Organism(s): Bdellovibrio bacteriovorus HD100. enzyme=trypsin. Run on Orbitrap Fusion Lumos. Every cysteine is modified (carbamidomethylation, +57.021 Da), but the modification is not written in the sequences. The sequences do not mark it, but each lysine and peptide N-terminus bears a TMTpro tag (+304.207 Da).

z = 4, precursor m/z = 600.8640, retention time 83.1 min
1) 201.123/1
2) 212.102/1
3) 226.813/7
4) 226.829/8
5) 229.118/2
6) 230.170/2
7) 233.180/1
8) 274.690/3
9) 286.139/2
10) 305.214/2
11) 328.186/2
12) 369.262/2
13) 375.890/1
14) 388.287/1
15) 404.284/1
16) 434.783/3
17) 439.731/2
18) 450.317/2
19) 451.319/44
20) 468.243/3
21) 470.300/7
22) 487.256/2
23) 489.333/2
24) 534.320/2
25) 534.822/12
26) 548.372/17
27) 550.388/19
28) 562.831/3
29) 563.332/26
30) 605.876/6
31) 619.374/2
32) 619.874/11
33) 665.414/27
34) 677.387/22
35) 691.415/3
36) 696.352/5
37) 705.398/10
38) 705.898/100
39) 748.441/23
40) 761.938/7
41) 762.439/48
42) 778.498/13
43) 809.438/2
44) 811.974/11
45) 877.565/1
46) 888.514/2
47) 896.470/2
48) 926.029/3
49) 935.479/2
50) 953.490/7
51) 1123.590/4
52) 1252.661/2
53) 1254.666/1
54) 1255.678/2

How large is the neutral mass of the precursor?
2399.427 Da, i.e. (m/z − 1.00728) × 4.

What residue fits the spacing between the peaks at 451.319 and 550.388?
The gap equals 99.069 and corresponds to valine (V), which has a residue mass of 99.068.

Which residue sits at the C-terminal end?
Lysine, i.e. K.

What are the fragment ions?
* 451.319 = y1
* 550.388 = y2
* 665.414 = y3
* 778.498 = y4
* 877.565 = y5
* 369.262 = b1 2+
* 434.783 = b2 2+
* 470.300 = b3 2+
* 534.822 = b4 2+
* 563.332 = b5 2+
* 619.874 = b6 2+
* 677.387 = b7 2+
* 705.898 = b8 2+
* 762.439 = b9 2+
* 811.974 = b10 2+
* 926.029 = b12 2+
* 201.123 = internal-ID-CO
* 229.118 = internal-ID
* 286.139 = internal-GID
* 328.186 = internal-VLD
* 305.214 = whole tag

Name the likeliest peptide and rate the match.
KMAEGIDGLVLDVK, 99%

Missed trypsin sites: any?
Cleavage did not occur after K1; the total is 1.

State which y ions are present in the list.
y1, y2, y3, y4 and y5.

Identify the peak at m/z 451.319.
For m/z 451.319, the assignment is y1: the last residue (K), charge 1+.

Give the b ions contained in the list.
b1, b2, b3, b4, b5, b6, b7, b8, b9, b10 and b12.